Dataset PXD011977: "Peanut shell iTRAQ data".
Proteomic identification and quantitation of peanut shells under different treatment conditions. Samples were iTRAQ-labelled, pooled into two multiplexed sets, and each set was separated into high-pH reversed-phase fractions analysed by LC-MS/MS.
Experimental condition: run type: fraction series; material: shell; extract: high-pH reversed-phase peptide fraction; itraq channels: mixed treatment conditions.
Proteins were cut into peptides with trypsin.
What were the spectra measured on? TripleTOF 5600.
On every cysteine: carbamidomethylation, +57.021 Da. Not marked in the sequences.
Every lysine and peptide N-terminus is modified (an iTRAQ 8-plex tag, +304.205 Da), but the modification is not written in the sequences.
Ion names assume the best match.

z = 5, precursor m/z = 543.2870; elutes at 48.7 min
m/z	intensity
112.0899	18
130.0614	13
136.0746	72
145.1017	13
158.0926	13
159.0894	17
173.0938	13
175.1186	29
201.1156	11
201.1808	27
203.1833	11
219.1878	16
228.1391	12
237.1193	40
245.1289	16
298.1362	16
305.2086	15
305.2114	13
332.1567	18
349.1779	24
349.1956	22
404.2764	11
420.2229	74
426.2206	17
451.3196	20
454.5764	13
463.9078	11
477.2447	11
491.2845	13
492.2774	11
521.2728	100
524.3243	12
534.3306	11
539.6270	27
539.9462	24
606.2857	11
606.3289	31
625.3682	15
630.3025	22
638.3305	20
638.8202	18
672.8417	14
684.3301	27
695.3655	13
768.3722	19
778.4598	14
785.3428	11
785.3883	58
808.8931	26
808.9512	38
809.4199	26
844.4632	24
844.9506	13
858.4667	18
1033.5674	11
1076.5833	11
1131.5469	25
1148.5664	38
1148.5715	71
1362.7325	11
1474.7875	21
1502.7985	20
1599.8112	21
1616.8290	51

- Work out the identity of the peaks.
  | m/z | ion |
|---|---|
| 175.12 | y1 |
| 349.18 | y3 |
| 420.22 | y4 |
| 521.27 | y5 |
| 684.33 | y6 |
| 785.39 | y7 |
| 491.28 | b1 |
| 606.33 | b2 |
| 1033.57 | b5 |
| 1148.57 | b6 |
| 638.82 | b7²⁺ |
| 426.22 | b7³⁺ |
| 695.37 | b8²⁺ |
| 463.91 | b8³⁺ |
| 1502.80 | b9 |
| 1616.83 | b10 |
| 539.63 | b10³⁺ |
| 858.47 | b11²⁺ |
| 158.09 | y1-NH3 |
| 245.13 | y2-NH3 |
| 332.16 | y3-NH3 |
| 1131.55 | b6-NH3 |
| 630.30 | b7-NH3²⁺ |
| 1599.81 | b10-NH3 |
| 173.09 | internal TA |
| 136.07 | imm Y |
| 159.09 | imm W |
| 305.21 | tag ion |

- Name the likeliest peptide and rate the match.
  - WDRRDDQILNVLVTYTASSR (confidence 99%)

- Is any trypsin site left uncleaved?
  Missed cleavage count: 2; located after R3 and R4.

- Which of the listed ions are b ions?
  b1, b2, b5, b6, b7, b8, b9, b10 and b11.